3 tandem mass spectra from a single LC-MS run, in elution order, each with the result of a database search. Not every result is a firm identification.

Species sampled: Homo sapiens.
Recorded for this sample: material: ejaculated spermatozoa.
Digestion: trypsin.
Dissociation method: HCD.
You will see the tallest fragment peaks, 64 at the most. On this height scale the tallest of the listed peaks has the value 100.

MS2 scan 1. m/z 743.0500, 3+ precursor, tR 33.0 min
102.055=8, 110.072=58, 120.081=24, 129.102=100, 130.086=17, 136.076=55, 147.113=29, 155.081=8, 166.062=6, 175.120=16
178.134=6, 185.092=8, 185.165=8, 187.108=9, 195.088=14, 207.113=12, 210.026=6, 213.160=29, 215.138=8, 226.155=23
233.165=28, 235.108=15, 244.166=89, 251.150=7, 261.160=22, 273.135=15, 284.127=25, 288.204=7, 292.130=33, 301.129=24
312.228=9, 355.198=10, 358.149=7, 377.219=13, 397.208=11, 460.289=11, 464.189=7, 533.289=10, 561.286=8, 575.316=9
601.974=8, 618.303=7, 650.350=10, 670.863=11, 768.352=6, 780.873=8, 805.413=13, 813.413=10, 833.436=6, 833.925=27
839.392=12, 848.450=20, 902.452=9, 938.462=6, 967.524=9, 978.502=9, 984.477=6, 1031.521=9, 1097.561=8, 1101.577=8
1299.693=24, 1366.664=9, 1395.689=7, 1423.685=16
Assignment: LFYHGPGN(deam)LGIRPDQTSEPK (prob. 75%); LFYHGPGNLGIRPDQTSEPK at M+1 (prob. 10%); none of these (prob. 15%)
Peak labels for the first candidate:
102.055=8 Imm-E, 110.072=58 Imm-H, 120.081=24 Imm-F, 129.102=100 y_1-H2O, 130.086=17 y_1-NH3, 136.076=55 Imm-Y, 147.113=29 y_1, 155.081=8 ?, 166.062=6 ?, 175.120=16 ?
178.134=6 ?, 185.092=8 ?, 185.165=8 ?, 187.108=9 y_3^2, 195.088=14 ?, 207.113=12 ?, 210.026=6 ?, 213.160=29 ?, 215.138=8 ?, 226.155=23 y_2-H2O
233.165=28 a_2, 235.108=15 ?, 244.166=89 y_2, 251.150=7 ?, 261.160=22 b_2, 273.135=15 ?, 284.127=25 ?, 288.204=7 ?, 292.130=33 ?, 301.129=24 ?
312.228=9 ?, 355.198=10 y_3-H2O, 358.149=7 internal YHG, 377.219=13 ?, 397.208=11 ?, 460.289=11 ?, 464.189=7 ?, 533.289=10 a_4, 561.286=8 b_4, 575.316=9 ?
601.974=8 y_17^3, 618.303=7 b_5, 650.350=10 ?, 670.863=11 y_12^2, 768.352=6 ?, 780.873=8 ?, 805.413=13 y_15^2, 813.413=10 ?, 833.436=6 ?, 833.925=27 b_15^2
839.392=12 ?, 848.450=20 ?, 902.452=9 y_17^2, 938.462=6 ?, 967.524=9 ?, 978.502=9 ?, 984.477=6 ?, 1031.521=9 ?, 1097.561=8 ?, 1101.577=8 ?
1299.693=24 ?, 1366.664=9 ?, 1395.689=7 ?, 1423.685=16 ?

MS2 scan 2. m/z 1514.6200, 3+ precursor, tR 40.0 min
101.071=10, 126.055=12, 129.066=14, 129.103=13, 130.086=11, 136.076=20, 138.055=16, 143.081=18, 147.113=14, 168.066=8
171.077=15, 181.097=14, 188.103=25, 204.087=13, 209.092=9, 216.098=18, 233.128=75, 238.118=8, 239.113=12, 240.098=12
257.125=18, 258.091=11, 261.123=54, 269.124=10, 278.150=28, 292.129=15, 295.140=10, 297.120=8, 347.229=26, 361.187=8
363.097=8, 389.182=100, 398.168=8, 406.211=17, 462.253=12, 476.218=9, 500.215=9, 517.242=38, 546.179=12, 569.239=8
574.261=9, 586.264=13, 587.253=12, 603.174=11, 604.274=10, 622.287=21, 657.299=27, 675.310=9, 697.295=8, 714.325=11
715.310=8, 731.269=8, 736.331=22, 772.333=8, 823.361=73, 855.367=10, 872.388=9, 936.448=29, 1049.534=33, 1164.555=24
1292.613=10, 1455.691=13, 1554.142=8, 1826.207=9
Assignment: NTPYQQGTPC(cam)AGC(cam)PDDC(cam)DKGLC(cam)TNSC(cam)Q(deam)YQDLLSNC(cam)DSLK (prob. 55%); NTPYQQGTPC(cam)AGC(cam)PDDC(cam)DKGLC(cam)TN(deam)SC(cam)QYQDLLSNC(cam)DSLK (prob. 20%); NTPYQQGTPC(cam)AGC(cam)PDDC(cam)DKGLC(cam)TNSC(cam)QYQDLLSNC(cam)DSLK at M+1 (prob. 10%)
Peak labels for the first candidate:
101.071=10 Imm-Q, 126.055=12 ?, 129.066=14 internal AG, 129.103=13 y_1-H2O, 130.086=11 y_1-NH3, 136.076=20 Imm-Y, 138.055=16 ?, 143.081=18 ?, 147.113=14 y_1, 168.066=8 ?
171.077=15 ?, 181.097=14 ?, 188.103=25 a_2, 204.087=13 ?, 209.092=9 ?, 216.098=18 b_2, 233.128=75 internal PY-CO, 238.118=8 ?, 239.113=12 ?, 240.098=12 ?
257.125=18 internal QQ, 258.091=11 internal PC(cam), 261.123=54 internal PY, 269.124=10 ?, 278.150=28 ?, 292.129=15 internal YQ, 295.140=10 b_3-H2O, 297.120=8 ?, 347.229=26 y_3, 361.187=8 ?
363.097=8 internal C(cam)DS, 389.182=100 internal PYQ, 398.168=8 ?, 406.211=17 ?, 462.253=12 y_4, 476.218=9 b_4, 500.215=9 ?, 517.242=38 internal PYQQ, 546.179=12 internal PC(cam)AGC(cam), 569.239=8 ?
574.261=9 internal PYQQG, 586.264=13 b_5-H2O, 587.253=12 b_5-NH3, 603.174=11 internal PDDC(cam)D, 604.274=10 b_5, 622.287=21 y_5, 657.299=27 ?, 675.310=9 internal PYQQGT, 697.295=8 ?, 714.325=11 b_6-H2O
715.310=8 b_6-NH3, 731.269=8 internal PDDC(cam)DK, 736.331=22 y_6, 772.333=8 b_7-NH3, 823.361=73 y_7, 855.367=10 ?, 872.388=9 b_8-H2O, 936.448=29 y_8, 1049.534=33 y_9, 1164.555=24 y_10
1292.613=10 y_11, 1455.691=13 y_12, 1554.142=8 y_26^2, 1826.207=9 ?

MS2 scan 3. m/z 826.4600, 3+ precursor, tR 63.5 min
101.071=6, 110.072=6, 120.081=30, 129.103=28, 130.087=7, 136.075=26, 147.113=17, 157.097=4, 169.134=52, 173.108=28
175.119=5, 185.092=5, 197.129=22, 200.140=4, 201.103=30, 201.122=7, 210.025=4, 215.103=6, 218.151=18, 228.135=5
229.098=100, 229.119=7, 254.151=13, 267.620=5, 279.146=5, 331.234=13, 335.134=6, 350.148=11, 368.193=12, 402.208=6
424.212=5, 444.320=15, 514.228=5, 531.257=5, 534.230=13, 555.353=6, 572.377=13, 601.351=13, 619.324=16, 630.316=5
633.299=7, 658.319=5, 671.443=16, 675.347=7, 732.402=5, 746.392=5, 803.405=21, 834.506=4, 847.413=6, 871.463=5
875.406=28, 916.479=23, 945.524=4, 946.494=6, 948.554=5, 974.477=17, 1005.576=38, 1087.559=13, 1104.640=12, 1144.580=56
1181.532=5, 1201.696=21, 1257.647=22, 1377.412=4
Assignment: (carb)-FGLPSPDHVLGLPVGNYVQLLAK (prob. 99%)
Peak labels:
101.071=6 Imm-Q, 110.072=6 Imm-H, 120.081=30 Imm-F, 129.103=28 y_1-H2O, 130.087=7 y_1-NH3, 136.075=26 Imm-Y, 147.113=17 y_1, 157.097=4 ?, 169.134=52 ?, 173.108=28 ?
175.119=5 ?, 185.092=5 ?, 197.129=22 ?, 200.140=4 y_2-H2O, 201.103=30 ?, 201.122=7 y_2-NH3, 210.025=4 ?, 215.103=6 ?, 218.151=18 y_2, 228.135=5 ?
229.098=100 ?, 229.119=7 ?, 254.151=13 internal PVG, 267.620=5 ?, 279.146=5 ?, 331.234=13 y_3, 335.134=6 internal GNY, 350.148=11 internal PDH, 368.193=12 internal PVGN, 402.208=6 ?
424.212=5 ?, 444.320=15 y_4, 514.228=5 ?, 531.257=5 internal PVGNY, 534.230=13 internal PSPDH, 555.353=6 y_5-NH3, 572.377=13 y_5, 601.351=13 y_11^2, 619.324=16 internal PDHVLG, 630.316=5 ?
633.299=7 internal PSPDHV, 658.319=5 ?, 671.443=16 y_6, 675.347=7 ?, 732.402=5 ?, 746.392=5 ?, 803.405=21 ?, 834.506=4 y_7, 847.413=6 ?, 871.463=5 ?
875.406=28 ?, 916.479=23 ?, 945.524=4 ?, 946.494=6 ?, 948.554=5 y_8, 974.477=17 ?, 1005.576=38 y_9, 1087.559=13 ?, 1104.640=12 y_10, 1144.580=56 ?
1181.532=5 ?, 1201.696=21 y_11, 1257.647=22 ?, 1377.412=4 ?